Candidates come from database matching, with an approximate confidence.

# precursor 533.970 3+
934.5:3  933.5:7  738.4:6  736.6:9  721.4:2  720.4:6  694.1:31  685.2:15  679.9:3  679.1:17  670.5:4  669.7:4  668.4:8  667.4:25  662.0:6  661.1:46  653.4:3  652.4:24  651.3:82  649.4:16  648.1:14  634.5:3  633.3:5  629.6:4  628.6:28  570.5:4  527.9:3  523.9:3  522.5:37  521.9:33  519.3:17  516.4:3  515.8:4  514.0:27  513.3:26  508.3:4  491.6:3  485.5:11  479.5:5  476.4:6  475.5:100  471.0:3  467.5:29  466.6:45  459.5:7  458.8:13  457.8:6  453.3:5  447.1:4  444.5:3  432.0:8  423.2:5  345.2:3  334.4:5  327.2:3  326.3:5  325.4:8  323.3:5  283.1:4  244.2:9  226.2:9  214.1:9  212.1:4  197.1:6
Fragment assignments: 244.2 -> y2 | 345.2 -> y3 | 570.5 -> y5 | 667.4 -> y6 | 738.4 -> y7 | 475.5 -> y9²⁺ | 694.1 -> y13²⁺ | 214.1 -> b2 | 651.3 -> b6 | 432.0 -> b8²⁺ | 933.5 -> b9 | 515.8 -> b10²⁺ | 628.6 -> b12²⁺ | 679.1 -> b13²⁺ | 485.5 -> b14³⁺ | 226.2 -> y2-H2O | 649.4 -> y6-H2O | 197.1 -> b2-NH3 | 519.3 -> b5-NH3 | 633.3 -> b6-H2O | 283.1 -> a3 | 634.5 -> b6-H2O iso1 | 652.4 -> b6 iso1 | 668.4 -> y6 iso1 | 934.5 -> b9 iso1
Top hit: GRPPKDPNAPPKTPK [99%]
Share of listed intensity explained: 51% | Precursor neutral mass: 1598.888 Da | Order not shown by the fragments: G1-R2, P3-D6, P7-N8, P11-K12

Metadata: Sample origin: Lathyrus oleraceus. The sample: strain: k-3358 (low responsive); material: root; treatment: non-inoculated control; time: 4 weeks growth; medium: non-sterile soil. Proteolytic enzyme: trypsin. Instrument: LTQ Orbitrap (fragmentation by CID). Fragment m/z values are accurate only to about 0.5.